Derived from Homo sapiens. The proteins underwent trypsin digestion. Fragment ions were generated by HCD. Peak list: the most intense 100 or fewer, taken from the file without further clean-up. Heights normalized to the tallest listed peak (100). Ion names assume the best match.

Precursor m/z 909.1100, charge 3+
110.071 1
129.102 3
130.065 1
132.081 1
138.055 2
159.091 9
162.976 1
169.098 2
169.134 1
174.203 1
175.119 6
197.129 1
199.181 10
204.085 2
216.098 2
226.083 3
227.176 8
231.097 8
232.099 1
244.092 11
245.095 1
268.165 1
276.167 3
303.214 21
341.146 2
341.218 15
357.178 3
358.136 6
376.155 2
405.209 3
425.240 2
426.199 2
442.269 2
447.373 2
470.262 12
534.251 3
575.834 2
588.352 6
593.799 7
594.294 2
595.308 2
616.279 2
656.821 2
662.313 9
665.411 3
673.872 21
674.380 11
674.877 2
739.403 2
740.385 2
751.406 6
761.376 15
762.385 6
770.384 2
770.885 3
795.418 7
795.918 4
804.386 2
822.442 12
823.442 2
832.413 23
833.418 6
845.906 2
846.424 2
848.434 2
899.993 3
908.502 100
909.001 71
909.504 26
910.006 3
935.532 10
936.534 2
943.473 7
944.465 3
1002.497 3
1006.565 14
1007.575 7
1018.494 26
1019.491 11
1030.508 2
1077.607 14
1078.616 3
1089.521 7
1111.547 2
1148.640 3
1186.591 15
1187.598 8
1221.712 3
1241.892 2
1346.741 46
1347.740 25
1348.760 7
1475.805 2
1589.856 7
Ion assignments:
m/z 159.091: imm W
m/z 175.119: y(1)
m/z 226.083: b(3)-NH3
m/z 268.165: internal-APV
m/z 276.167: y(2)
m/z 357.178: internal-VQE
m/z 358.136: b(4)
m/z 405.209: y(3)
m/z 534.251: y(4)
m/z 593.799: y(10)(2+)
m/z 662.313: y(5)
m/z 761.376: y(6)
m/z 762.385: y(6) 13C
m/z 770.384: b(15)(2+)
m/z 770.885: b(15)(2+) 13C
m/z 832.413: y(7)
m/z 833.418: y(7) 13C
m/z 845.906: b(17)-NH3(2+)
m/z 943.473: b(9)
m/z 1018.494: y(8)
m/z 1019.491: y(8) 13C
m/z 1089.521: y(9)
m/z 1186.591: y(10)
m/z 1187.598: y(10) 13C
Proposed peptide: AGNDISWKAPVATNNPAWAVQEETR (confidence 90%)
Modifications: none; Formula: C119H181N35O39; Calculated mass: 2724.3256 Da; Mass error: -6.4 ppm; Explained intensity: 24%; Source protein: Sialic acid-binding Ig-like lectin 7 (SIGLEC7, Q9Y286); Residues: 68-92; Taxon: Homo sapiens; Neutral mass: 2724.308 Da; Order not shown by the fragments: A1-D4, I5-A9, P10-N15